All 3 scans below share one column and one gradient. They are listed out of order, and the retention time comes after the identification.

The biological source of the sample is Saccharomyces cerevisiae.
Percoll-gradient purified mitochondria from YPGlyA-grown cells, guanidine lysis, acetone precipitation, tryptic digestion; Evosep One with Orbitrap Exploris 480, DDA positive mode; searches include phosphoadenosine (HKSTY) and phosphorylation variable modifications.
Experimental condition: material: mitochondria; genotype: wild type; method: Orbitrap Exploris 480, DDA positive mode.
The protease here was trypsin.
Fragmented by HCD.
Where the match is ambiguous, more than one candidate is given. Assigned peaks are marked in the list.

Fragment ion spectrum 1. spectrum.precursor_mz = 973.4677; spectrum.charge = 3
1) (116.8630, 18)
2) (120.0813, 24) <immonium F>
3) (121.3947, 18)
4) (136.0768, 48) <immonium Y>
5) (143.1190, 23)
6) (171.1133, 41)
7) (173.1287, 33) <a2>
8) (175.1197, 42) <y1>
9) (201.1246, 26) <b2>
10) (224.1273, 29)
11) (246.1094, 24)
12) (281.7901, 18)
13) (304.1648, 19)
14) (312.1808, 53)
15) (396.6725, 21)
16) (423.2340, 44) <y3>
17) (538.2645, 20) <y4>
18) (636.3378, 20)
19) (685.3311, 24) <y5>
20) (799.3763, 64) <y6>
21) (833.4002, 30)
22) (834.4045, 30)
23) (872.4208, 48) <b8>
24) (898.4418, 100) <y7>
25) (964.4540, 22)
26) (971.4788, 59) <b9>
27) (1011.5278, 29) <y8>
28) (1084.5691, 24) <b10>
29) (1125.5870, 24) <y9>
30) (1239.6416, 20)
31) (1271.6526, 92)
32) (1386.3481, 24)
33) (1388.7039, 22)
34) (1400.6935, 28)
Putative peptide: SLADKENNVIYSSEENNLVNFDTFR
How sure: confident, 99%
Alternatives: n/a
RT: 63.7 min

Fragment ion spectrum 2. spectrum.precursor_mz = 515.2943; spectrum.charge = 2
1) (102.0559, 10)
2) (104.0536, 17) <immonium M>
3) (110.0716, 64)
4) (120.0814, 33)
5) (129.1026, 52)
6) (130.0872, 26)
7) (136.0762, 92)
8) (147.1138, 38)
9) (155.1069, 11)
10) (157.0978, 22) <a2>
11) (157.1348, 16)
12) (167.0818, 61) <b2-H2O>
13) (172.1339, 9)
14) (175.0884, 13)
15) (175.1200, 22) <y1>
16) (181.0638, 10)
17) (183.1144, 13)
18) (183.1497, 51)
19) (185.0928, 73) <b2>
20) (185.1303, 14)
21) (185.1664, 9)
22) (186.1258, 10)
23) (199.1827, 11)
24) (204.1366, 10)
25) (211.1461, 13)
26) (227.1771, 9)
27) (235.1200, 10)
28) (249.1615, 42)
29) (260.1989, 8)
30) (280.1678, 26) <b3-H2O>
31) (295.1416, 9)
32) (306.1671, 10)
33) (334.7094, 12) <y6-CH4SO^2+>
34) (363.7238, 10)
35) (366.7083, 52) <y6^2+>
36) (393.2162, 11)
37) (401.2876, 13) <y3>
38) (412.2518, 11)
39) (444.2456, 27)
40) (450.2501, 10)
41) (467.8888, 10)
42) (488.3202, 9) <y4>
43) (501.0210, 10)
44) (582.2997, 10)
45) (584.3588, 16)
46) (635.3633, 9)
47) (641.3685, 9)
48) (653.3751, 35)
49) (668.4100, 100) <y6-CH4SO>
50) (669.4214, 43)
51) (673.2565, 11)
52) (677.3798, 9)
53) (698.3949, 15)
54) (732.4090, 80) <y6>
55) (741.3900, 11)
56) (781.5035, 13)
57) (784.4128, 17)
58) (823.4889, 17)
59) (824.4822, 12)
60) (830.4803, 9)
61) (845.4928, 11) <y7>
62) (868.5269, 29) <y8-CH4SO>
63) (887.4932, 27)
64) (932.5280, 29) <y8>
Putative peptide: PSLPM(ox)SLLR
How sure: confident, 99%
Alternatives: n/a
RT: 46.7 min

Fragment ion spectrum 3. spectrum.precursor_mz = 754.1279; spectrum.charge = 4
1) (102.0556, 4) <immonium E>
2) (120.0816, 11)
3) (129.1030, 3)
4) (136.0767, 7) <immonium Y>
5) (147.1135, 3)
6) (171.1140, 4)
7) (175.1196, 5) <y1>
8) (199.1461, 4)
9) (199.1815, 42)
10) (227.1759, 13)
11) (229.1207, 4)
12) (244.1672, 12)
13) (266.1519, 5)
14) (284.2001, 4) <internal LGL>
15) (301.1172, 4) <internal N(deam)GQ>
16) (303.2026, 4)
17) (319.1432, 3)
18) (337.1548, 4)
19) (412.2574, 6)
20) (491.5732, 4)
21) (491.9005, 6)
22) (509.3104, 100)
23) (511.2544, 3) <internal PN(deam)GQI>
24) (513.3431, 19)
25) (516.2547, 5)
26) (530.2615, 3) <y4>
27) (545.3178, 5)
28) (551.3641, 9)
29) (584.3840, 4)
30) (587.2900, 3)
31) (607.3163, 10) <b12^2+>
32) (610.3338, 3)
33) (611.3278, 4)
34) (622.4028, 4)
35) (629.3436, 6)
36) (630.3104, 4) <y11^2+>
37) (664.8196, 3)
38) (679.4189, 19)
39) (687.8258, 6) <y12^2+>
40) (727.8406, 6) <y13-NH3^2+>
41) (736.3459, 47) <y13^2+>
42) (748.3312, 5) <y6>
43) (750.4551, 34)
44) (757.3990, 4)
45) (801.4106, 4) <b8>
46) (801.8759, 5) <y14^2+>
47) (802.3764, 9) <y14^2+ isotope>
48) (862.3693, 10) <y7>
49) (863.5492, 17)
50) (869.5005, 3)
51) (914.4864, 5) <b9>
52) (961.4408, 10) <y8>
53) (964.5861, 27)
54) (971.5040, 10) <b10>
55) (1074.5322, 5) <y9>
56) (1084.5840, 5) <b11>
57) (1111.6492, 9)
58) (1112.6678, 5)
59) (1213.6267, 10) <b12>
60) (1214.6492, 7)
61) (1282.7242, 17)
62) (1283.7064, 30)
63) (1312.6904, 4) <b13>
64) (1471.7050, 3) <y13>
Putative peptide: YGSLHGSVLGLEVVMPN(deam)GQIVNSMHSMR
How sure: confident, 98%
Alternatives: n/a
RT: 70.4 min